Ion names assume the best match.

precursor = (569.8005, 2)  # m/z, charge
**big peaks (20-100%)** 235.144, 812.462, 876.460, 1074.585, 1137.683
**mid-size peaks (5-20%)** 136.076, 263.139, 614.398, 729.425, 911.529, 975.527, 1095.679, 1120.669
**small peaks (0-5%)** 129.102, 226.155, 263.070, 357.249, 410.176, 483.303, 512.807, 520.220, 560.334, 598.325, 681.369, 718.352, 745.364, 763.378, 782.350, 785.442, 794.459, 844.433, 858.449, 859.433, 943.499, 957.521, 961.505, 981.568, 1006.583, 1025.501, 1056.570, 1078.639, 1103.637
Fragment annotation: 876.460: y7 | 235.144: a2 | 812.462: y7-CH4SO | 975.527: y8 | 614.398: y5 | 729.425: y6 | 136.076: Imm-Y | 263.139: b2 | 911.529: y8-CH4SO | 782.350: b6 | 410.176: b3 | 858.449: y7-H2O | 357.249: y3 | 718.352: b6-CH4SO | 859.433: y7-NH3 | 483.303: int(TRPK) | 263.070: int(M[Oxidation]D) | 226.155: int(PK) | 957.521: y8-H2O | 943.499: b8-CH4SO | 520.220: int(M[Oxidation]DTR)
Sequence: YVM[Oxidation]DTRPKL - 99%
Formula: C50H83N13O15S
Monoisotopic mass: 1137.5852 Da
Error: +1.1 ppm
Intensity explained: 57%
Cleavages seen: 5 of 8
Protein: Phosphatidylinositol-3,5-bisphosphate 3-phosphatase MTMR6 (MTMR6, Q9Y217)

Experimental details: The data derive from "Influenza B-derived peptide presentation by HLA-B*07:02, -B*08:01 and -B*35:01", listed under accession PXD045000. This sample is of Homo sapiens origin. No protease was added before measurement. Instrument: Q Exactive.